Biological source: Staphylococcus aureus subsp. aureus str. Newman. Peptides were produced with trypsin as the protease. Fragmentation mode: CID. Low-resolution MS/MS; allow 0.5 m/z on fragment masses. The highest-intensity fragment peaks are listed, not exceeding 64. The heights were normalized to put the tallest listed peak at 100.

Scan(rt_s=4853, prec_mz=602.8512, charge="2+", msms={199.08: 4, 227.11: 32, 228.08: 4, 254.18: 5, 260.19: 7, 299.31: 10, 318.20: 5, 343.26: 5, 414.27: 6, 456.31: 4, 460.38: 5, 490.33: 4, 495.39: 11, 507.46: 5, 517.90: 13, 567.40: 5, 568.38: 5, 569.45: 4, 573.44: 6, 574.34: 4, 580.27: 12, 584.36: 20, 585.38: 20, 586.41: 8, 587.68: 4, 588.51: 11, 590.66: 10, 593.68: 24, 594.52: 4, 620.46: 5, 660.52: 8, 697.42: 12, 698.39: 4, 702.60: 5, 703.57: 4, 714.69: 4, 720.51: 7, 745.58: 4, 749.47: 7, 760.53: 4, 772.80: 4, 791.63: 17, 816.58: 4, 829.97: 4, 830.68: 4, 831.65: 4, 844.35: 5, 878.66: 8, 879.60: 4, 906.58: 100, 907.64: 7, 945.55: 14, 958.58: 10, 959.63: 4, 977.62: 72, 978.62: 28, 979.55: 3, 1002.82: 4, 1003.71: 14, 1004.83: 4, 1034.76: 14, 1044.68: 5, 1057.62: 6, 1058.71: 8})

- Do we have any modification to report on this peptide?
  Modified: yes (carbamidomethylation on the N-terminus).

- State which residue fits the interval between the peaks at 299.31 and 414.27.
  The interval measures 114.96 and matches aspartate (D), residue mass 115.03.

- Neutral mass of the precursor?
  First m/z − 1.00728, then × 2: 1203.688 Da.

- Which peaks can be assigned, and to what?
  y2 260.19
y4 460.38
y5 573.44
y6 720.51
y7 791.63
y8 906.58
y9 1034.76
y9^2 517.90
b2 299.31
b3 414.27
b6 745.58
b7 816.58
b8 945.55
b9 1058.71
prec-18^2 593.68
y8 isotope 907.64

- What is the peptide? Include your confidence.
  (+57.02)-IKDAFLAELK
Match confidence: strong, 85%

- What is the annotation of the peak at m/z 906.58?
  At m/z 906.58 the ion is y8, which denotes the last 8 residues (DAFLAELK), charge 1+.

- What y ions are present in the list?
  y2, y4, y5, y6, y7, y8 and y9.

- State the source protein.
  Putative aldehyde dehydrogenase (SAV2122, Q99SD6), residues 291 to 300.

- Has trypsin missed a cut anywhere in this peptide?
  1 (after K2).